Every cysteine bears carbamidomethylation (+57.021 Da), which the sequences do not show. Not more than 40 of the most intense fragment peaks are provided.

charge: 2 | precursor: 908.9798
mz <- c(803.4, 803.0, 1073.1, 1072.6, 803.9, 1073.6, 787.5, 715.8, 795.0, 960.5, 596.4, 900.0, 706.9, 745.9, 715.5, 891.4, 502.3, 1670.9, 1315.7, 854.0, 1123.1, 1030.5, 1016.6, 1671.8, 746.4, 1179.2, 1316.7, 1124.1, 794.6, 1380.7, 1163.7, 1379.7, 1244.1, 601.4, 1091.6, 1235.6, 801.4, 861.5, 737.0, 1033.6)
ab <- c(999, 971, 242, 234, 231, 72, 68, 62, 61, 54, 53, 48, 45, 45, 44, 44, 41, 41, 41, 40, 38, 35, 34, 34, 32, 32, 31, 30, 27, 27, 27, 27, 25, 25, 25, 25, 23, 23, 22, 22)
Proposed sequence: IVPQSEFTQWVQQVK
Confidence: 99%
Modified residues: none
Matched intensity: 37%
From protein: Cytochrome ubiquinol oxidase subunit II (BAE27_08240, A0A1E7YU41)
Protein positions: 233-247
Taxon: Acidithiobacillus caldus
Order not fixed by the main ion series: I1-V2, P3-Q4, S5-E6, T8-Q9, Q12-V14
Peak identities: y4 (502.3) | y5 (601.4) | y6 (787.5) | b7 (801.4) | y13²⁺ (803.0) | precursor-H2O²⁺ (900.0) | y8 (1016.6) | b9 (1030.5) | y9 (1163.7) | b11 (1315.7) | b11 isotope (1316.7) | y11 (1379.7) | y11 isotope (1380.7) | b14 (1670.9) | b14 isotope (1671.8)

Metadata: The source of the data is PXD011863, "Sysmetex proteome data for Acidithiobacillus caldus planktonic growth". The sample under study is from Acidithiobacillus caldus. Peptides were produced with trypsin as the protease. Acquisition instrument: LTQ Orbitrap Elite. Expect fragment mass errors of up to 0.5 m/z.